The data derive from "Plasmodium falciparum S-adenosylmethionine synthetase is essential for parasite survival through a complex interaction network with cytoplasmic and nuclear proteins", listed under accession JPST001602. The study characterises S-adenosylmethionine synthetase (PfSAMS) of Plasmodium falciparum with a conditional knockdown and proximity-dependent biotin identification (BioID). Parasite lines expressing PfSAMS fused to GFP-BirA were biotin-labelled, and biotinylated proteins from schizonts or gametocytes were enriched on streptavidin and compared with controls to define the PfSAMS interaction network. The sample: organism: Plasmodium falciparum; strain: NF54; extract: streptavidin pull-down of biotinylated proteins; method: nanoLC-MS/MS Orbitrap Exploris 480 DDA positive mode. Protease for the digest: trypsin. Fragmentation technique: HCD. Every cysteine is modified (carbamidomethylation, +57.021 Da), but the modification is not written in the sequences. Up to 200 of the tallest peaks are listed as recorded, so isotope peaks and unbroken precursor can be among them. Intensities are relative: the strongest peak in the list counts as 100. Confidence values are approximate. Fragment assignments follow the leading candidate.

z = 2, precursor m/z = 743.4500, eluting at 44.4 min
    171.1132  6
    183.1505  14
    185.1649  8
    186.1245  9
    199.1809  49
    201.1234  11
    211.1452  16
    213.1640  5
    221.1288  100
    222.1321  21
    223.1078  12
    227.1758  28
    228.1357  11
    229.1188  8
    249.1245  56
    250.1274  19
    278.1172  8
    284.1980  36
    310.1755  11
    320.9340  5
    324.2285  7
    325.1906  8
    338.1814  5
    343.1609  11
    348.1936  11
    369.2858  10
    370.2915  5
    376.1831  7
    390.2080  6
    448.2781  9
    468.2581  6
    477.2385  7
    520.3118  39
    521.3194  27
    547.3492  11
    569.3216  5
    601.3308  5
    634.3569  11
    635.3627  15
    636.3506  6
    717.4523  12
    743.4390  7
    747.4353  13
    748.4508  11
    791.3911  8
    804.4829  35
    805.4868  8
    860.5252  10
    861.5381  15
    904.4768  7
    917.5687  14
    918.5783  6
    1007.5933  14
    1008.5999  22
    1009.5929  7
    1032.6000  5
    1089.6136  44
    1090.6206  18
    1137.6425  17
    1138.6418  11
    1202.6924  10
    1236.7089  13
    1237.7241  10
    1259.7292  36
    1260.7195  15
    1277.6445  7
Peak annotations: 199.1809 a_2; 1089.6136 y_11; 284.1980 b_3; 1259.7292 y_13; 804.4829 y_8; 227.1758 b_2; 1090.6206 y_11+i; 917.5687 y_9; 717.4523 y_7; 343.1609 int(GLGD); 547.3492 y_5; 228.1357 int(GLG); 1202.6924 y_12; 448.2781 y_4; 805.4868 y_8+i; 918.5783 y_9+i; 1032.6000 y_10; 569.3216 b_6
Shortlist:
  LLGLGDISGLVSTIK: 99%
Molecular formula: C67H120N16O21
Monoisotopic mass: 1484.8814 Da
Precursor mass error: +2.7 ppm
Explained intensity: 34%
Bond coverage: 9 of 14
Observed mass: 1484.885 Da
Likely also present: TFVEFILNPLYK (2+), giving 249.1245 b_2; 310.1755 y_2; 348.1936 b_3; 477.2385 b_4; 520.3118 y_4; 634.3569 y_5; 860.5252 y_7; 1007.5933 y_8